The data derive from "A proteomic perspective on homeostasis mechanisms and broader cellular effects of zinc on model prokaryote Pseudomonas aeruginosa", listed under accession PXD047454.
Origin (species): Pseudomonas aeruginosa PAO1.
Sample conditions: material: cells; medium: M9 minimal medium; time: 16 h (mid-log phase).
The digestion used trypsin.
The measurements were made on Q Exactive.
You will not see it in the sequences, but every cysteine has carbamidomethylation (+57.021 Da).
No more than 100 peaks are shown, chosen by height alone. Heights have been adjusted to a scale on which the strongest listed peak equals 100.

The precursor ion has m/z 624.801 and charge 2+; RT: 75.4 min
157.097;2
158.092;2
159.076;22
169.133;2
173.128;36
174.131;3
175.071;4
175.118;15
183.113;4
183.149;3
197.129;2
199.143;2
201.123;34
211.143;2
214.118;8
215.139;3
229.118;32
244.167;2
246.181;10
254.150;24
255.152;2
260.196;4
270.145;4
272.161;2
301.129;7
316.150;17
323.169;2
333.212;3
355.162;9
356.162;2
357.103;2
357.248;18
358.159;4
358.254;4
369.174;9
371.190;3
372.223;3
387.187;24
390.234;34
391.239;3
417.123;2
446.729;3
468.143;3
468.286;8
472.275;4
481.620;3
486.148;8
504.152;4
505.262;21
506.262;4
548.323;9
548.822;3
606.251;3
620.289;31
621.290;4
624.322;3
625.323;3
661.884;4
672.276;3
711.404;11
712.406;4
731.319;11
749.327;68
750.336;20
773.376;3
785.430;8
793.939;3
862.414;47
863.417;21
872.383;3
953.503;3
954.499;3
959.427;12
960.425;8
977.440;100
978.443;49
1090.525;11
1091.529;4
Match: ASIDIEDDGSVK
How sure: 99%
Modifications: none; Share of listed intensity explained: 77%; Backbone bonds with an ion: 9 of 11; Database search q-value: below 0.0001; Order not fixed by the main ion series: A1-S2, V11-K12
Fragment ions: b2 159.076, SI-CO internal 173.128, SI-CO internal M+1 174.131, SI-H2O internal 183.113, SI internal 201.123, ID internal 229.118, a3 244.167, y2 246.181, b3-H2O 254.150, b3-H2O M+1 255.152, b3 272.161, SID internal 316.150, y3 333.212, DIE internal 358.159, b4-H2O 369.174, y4-H2O 372.223, b4 387.187, y4 390.234, y4 M+1 391.239, EDDG internal 417.123, y5 505.262, y5 M+1 506.262, y6 620.289, y6 M+1 621.290, y7-H2O 731.319, y7 749.327, y7 M+1 750.336, y8 862.414, y8 M+1 863.417, y9-H2O 959.427, y9-H2O M+1 960.425, y9 977.440, y9 M+1 978.443, y10 1090.525, y10 M+1 1091.529